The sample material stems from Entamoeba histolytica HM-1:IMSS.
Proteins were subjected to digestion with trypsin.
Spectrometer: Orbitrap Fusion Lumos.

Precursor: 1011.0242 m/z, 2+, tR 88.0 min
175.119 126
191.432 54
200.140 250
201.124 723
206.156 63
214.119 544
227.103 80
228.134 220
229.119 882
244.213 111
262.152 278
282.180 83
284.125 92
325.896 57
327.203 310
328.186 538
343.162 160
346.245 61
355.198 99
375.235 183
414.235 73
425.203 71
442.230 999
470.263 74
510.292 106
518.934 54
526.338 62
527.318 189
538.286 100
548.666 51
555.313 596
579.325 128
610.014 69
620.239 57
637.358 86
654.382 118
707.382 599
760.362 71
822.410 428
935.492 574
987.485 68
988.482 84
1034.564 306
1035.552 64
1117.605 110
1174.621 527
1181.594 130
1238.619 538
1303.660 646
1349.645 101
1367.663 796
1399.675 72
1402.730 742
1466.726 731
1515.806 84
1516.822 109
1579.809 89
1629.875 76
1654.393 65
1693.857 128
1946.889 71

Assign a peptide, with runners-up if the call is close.
DIVNIVEGM(+15.99)VLDQGFLSR (prob. 99%)

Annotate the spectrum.
442.230 → b4
229.119 → b2
1367.663 → y12
1402.730 → y13-CH4SO
1466.726 → y13
201.124 → a2
1303.660 → y12-CH4SO
707.382 → y6
555.313 → b5
935.492 → y8
214.119 → int VN
328.186 → b3
1238.619 → y11
1174.621 → y11-CH4SO
822.410 → y7
327.203 → int IVN
1034.564 → y9
262.152 → y2
200.140 → int NI-CO
228.134 → int NI
527.318 → a5
375.235 → y3
1181.594 → y10
579.325 → y5
1693.857 → y15
175.119 → y1
654.382 → b6
1117.605 → y10-CH4SO
1516.822 → y14-CH4SO+i
1349.645 → y12-H2O
538.286 → b5-NH3
1579.809 → y14
637.358 → b6-NH3
988.482 → b9+i
1515.806 → y14-CH4SO
414.235 → a4
425.203 → b4-NH3
987.485 → b9

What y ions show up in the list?
y1, y2, y3, y5, y6, y7, y8, y9, y10, y11, y12, y13, y14 and y15.

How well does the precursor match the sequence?
The calculated m/z is 1011.0222, so the error is +1.9 ppm.

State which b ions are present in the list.
b2, b3, b4, b5, b6 and b9.